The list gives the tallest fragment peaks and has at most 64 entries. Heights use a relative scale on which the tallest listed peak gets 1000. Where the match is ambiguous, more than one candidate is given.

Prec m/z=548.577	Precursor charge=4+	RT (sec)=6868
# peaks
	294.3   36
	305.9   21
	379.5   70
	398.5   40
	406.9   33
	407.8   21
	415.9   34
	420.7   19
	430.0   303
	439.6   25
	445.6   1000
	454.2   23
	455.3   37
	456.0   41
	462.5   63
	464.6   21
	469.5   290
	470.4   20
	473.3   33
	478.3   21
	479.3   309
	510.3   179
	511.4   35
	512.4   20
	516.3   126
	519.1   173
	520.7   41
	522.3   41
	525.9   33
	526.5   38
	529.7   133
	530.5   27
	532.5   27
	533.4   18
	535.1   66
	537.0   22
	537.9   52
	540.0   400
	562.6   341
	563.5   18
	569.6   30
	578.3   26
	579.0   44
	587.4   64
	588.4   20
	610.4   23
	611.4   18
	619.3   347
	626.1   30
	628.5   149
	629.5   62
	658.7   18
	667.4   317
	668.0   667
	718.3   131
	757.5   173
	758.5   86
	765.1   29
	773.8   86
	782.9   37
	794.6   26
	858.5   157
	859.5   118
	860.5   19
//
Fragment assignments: y10+++ (445.6) | y9++ (619.3) | y8++ (562.6) | y10++ (667.4) | y11+++ (479.3) | b5+ (757.5) | y7++ (519.1) | b6+ (858.5) | b4+ (628.5) | y11++ (718.3) | y12-H2O+++ or y12-NH3+++ (516.3) | b5+ isotope (758.5) | y3+ (587.4) | b4+ isotope (629.5) | y3+ isotope (588.4)
Ranking:
- [TMT6plex]-VLSVETPLSIQAHPNK[TMT6plex] (0.99)
Modifications: a TMT 6/10/11-plex tag on the N-terminus and a TMT 6/10/11-plex tag on K16; Formula: C93[13C]8H169N23[15N]2O28; Calculated mass: 2190.2778 Da; Cleavages seen: 7 of 15; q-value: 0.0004; Protein: Mannose-6-phosphate isomerase (MPI, P34949); Location: 100-115; Neutral mass: 2190.279 Da; Order taken from the database: V1-V4, I10-H13, P14-K16

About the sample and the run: The sample analysed here came from Homo sapiens. Conditions of this sample: run type: fraction series; strain: Jurkat; material: cells; health: T-cell acute lymphoblastic leukemia cell line; time: 4 hours; tmt channels: vehicle (DMSO) x3, ALV1 1 µM, ALV2 1 µM; fraction: 8. Cleaved with trypsin. The spectra come from Orbitrap Fusion Lumos, and fragmentation was by CID. Fragment m/z values are accurate only to about 0.5.